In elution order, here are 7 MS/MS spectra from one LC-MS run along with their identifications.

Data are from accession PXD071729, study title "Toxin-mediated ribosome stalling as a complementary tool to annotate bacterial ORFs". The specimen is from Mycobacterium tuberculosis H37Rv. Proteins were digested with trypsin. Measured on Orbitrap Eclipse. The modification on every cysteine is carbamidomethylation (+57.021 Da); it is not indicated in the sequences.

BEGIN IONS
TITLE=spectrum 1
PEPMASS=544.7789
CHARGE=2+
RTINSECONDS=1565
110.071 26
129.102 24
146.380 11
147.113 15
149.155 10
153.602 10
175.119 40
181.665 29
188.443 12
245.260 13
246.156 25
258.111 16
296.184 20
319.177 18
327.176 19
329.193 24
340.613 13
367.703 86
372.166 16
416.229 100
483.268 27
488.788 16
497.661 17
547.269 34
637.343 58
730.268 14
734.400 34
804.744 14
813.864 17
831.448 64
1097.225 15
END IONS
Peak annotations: 175.12 = y1 +R | 483.27 = y4 +NPP | 637.34 = y6 +PG | 319.18 = y6(2+) | 734.40 = y7 +P | 367.70 = y7(2+) | 831.45 = y8 +P | 416.23 = y8(2+) | 258.11 = b2 +EQ
Proposed sequence: EQPPPGNPPR
Conf.: secure
Modified residues: none
Error: +2.0 ppm
Observed mass: 1087.543 Da

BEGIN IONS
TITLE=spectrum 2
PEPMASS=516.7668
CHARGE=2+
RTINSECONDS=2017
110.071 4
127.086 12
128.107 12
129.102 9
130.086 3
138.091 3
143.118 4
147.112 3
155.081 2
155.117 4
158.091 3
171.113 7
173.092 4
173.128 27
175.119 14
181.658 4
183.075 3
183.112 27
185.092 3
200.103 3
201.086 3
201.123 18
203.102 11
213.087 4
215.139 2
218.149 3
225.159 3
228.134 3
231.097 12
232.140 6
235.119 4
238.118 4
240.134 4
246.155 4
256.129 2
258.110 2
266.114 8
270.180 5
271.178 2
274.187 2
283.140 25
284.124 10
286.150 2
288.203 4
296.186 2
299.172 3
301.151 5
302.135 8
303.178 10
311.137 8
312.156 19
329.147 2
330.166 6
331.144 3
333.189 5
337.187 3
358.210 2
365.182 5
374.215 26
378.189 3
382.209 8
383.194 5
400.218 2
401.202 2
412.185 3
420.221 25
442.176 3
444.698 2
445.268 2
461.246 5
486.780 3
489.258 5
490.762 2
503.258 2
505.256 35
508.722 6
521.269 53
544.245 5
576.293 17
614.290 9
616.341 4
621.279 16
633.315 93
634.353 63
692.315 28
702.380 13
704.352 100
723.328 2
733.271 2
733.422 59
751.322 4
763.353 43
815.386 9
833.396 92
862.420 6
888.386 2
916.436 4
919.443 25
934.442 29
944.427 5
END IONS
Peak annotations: 175.12 = y1 +R | 246.16 = y2 +A | 461.25 = y4 +NT | 621.28 = y5 +C | 692.32 = y6 +A | 763.35 = y7 +A | 862.42 = y8 +V | 919.44 = y9 +G | 171.11 = b2 +IG | 270.18 = b3 +V | 158.09 = y1-17 | 302.14 = y5-18(2+) | 143.12 = a2
Proposed sequence: IGVAACNTAR
Conf.: probable
Modified residues: only the fixed ones
Error: +0.8 ppm
Observed mass: 1031.519 Da

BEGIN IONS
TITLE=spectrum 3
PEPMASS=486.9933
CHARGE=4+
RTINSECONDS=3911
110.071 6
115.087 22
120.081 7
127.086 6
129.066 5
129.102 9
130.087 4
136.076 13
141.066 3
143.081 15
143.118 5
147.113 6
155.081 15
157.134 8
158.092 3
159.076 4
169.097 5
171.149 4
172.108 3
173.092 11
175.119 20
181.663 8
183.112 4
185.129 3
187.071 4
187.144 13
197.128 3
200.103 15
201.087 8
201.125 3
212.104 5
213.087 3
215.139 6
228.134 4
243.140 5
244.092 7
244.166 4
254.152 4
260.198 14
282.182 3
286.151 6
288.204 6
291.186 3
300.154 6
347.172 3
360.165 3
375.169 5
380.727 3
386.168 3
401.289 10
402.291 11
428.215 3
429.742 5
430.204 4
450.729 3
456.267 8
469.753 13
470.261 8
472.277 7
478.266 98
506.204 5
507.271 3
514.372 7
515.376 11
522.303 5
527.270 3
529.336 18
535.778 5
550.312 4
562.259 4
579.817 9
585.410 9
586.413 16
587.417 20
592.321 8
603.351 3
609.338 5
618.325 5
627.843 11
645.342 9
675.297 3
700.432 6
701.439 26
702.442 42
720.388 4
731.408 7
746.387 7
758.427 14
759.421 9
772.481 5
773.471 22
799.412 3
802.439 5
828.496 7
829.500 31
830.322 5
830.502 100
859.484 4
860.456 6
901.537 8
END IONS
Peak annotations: 175.12 = y1 +R | 291.19 = y4(2+) +HLR | 429.74 = y6(2+) +NY | 478.27 = y7(2+) +P | 535.78 = y8(2+) +D | 592.32 = y9(2+) +L | 627.84 = y10(2+) +A | 720.39 = y12(2+) +GQ | 375.17 = b4 | 506.20 = b5 +M | 158.09 = y1-17 | 469.75 = y7-17(2+) | 527.27 = y8-17(2+) | 347.17 = a4 | 212.10 = int. GPG | 300.15 = int. ALD | 428.22 = int. QALD | 110.07 = imm(H) | 136.08 = imm(Y)
Proposed sequence: YGPGMGQALDPNYHLRR
Conf.: secure
Modified residues: none
Error: +0.8 ppm
Observed mass: 1943.944 Da
Probable co-eluting peptide: AAGADALIIR (2+, m/z 485.79): 143.08 = b2 | 200.10 = b3 | 288.20 = y2 | 386.17 = b5 | 401.29 = y3 | 514.37 = y4 | 585.41 = y5 | 700.43 = y6 | 828.50 = y8

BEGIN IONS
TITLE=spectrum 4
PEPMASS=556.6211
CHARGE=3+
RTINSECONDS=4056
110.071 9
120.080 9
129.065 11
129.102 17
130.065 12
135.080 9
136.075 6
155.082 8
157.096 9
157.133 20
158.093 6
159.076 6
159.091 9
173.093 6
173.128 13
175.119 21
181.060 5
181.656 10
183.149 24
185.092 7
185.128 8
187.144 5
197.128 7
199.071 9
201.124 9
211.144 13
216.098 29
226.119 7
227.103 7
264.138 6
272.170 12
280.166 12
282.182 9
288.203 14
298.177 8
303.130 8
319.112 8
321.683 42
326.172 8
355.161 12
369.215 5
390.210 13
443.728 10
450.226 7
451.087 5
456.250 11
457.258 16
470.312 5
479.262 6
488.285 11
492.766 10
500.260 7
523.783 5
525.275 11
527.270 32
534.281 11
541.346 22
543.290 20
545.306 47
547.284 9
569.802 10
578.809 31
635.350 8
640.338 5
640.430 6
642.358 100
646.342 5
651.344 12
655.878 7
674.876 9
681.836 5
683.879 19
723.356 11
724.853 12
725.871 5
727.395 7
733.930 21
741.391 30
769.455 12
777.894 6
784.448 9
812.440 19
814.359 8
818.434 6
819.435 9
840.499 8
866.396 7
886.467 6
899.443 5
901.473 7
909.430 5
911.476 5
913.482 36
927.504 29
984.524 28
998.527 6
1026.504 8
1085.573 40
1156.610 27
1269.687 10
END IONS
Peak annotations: 175.12 = y1 +R | 288.20 = y2 +L | 488.29 = y4 +AE | 545.31 = y5 +G | 642.36 = y6 +P | 321.68 = y6(2+) | 927.50 = y8 +WV | 1085.57 = y10 +SA | 543.29 = y10(2+) | 777.89 = y15(2+) | 201.12 = b2 +IS | 1026.50 = b10 | 158.09 = y1-17 | 534.28 = y10-18(2+) | 909.43 = b9-18 | 681.84 = b14-18(2+) | 173.13 = a2 | 226.12 = int. PGA | 355.16 = int. PGAE | 110.07 = imm(H) | 159.09 = imm(W)
Proposed sequence: ISSGTHSAWVPGAELR
Conf.: secure
Modified residues: none
Error: -0.7 ppm
Observed mass: 1666.841 Da

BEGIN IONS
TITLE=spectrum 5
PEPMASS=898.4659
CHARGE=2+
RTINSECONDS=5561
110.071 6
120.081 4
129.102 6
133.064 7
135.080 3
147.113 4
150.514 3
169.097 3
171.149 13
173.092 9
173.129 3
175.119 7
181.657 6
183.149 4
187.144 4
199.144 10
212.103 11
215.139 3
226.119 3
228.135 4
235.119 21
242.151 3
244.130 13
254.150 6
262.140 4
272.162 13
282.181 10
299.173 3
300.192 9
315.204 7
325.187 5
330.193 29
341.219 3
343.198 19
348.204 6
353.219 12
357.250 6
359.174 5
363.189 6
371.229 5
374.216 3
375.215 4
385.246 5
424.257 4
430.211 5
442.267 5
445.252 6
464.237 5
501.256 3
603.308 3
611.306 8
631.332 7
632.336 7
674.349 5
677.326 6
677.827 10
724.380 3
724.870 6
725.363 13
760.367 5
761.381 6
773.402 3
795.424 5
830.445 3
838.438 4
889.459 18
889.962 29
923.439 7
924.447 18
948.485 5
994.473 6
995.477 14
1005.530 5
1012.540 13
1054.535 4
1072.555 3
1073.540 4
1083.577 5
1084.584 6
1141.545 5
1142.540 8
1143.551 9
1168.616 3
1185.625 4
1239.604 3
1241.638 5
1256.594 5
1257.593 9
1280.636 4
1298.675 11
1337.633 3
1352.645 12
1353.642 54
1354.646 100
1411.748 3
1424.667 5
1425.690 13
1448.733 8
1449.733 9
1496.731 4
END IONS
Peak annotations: 147.11 = y1 +K | 262.14 = y2 +D | 363.19 = y3 +T | 464.24 = y4 +T | 611.31 = y5 +F | 724.38 = y6 +I | 795.42 = y7 +A | 1280.64 = y11 | 1448.73 = y13 +PA | 724.87 = y13(2+) | 235.12 = b2 +HP | 348.20 = b3 +L | 445.25 = b4 +P | 773.40 = b7 +AEQ | 501.26 = b9(2+) +VE | 1072.56 = b10 +A | 1185.63 = b11 +I | 129.10 = y1-18 | 244.13 = y2-18 | 1005.53 = y9-18 | 330.19 = b3-18 | 1054.54 = b10-18 | 1168.62 = b11-17 | 889.46 = precursor-18(2+) | 889.96 = precursor-17(2+) | 282.18 = int. LPA | 110.07 = imm(H) | 120.08 = imm(F) | 1449.73 = y13 isotope
Proposed sequence: HPLPAEQVEAIFTTDK
Conf.: secure
Modified residues: none
Error: +1.1 ppm
Observed mass: 1794.917 Da
Probable co-eluting peptide: VVTAAPNFAYEWAAQR (2+, m/z 897.45): 175.12 = y1 | 199.14 = b2 | 300.19 = b3 | 371.23 = b4 | 374.22 = y3 | 442.27 = b5 | 631.33 = y5 | 923.44 = y7 | 994.47 = y8 | 1141.55 = y9 | 1352.65 = y11

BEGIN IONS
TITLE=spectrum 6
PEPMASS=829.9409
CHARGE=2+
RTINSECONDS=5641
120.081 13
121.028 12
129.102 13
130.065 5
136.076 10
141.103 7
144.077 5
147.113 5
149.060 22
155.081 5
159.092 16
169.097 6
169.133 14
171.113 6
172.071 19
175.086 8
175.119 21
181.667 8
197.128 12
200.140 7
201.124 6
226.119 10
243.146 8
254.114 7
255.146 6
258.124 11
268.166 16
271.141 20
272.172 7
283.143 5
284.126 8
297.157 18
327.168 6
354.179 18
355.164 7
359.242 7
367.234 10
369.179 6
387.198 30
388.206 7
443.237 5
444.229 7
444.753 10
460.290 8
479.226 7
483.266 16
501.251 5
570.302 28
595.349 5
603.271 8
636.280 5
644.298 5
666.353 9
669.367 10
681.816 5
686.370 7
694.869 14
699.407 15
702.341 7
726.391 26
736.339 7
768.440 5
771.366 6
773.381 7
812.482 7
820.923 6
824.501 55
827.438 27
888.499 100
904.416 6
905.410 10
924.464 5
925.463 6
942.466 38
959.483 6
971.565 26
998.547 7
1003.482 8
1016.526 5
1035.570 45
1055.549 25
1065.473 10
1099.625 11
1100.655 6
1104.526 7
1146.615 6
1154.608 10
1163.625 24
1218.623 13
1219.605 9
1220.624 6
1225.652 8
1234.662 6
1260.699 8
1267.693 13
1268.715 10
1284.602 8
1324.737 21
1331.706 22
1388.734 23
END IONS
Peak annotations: 175.12 = y1 +R | 359.24 = y3 +AL | 460.29 = y4 +T | 888.50 = y8 | 444.75 = y8(2+) | 1035.57 = y9 +F | 1163.63 = y10 +Q | 1234.66 = y11 +A | 1331.71 = y12 +P | 666.35 = y12(2+) | 1388.73 = y13 +G | 694.87 = y13(2+) | 172.07 = b2 +NG | 271.14 = b3 +V | 824.50 = y8-64 | 971.57 = y9-64 | 1099.63 = y10-64 | 1324.74 = y13-64 | 254.11 = b3-17 | 479.23 = b6-17 | 144.08 = a2 | 243.15 = a3 | 820.92 = precursor-18(2+) | 226.12 = int. GPA | 297.16 = int. PAQ | 354.18 = int. GPAQ | 120.08 = imm(F)
Proposed sequence: NGVGPAQFPAM[Oxidation]LTALR
Conf.: secure
Modified residues: oxidation on M11
Error: +3.8 ppm
Observed mass: 1657.867 Da

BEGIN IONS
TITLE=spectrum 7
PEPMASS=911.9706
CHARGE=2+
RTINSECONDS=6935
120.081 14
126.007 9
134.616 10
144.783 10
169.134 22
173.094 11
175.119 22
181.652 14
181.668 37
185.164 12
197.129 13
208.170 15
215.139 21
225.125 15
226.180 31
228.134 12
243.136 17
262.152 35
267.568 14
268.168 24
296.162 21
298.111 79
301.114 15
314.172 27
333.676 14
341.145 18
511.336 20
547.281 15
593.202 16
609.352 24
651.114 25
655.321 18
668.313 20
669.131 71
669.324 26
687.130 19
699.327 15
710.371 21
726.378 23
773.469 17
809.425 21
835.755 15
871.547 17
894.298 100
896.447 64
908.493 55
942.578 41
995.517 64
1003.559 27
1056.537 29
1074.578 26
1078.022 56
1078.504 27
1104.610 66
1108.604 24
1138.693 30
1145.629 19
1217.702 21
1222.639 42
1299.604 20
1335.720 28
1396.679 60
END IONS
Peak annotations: 175.12 = y1 +R | 1056.54 = y8 | 1396.68 = y12 | 243.14 = b2 +EI | 314.17 = b3 +A | 710.37 = b7 | 1074.58 = b11 | 225.13 = b2-18 | 296.16 = b3-18 | 215.14 = a2
Proposed sequence: EIALPDAGPPLWAMWR
Conf.: probable
Modified residues: none
Error: +1.7 ppm
Observed mass: 1821.927 Da
Probable co-eluting peptide: NATEALNLVSYVLGDSR (2+, m/z 911.47): 262.15 = y2 | 547.28 = y5 | 896.45 = y8 | 995.52 = y9 | 1108.60 = y10 | 1222.64 = y11 | 1335.72 = y12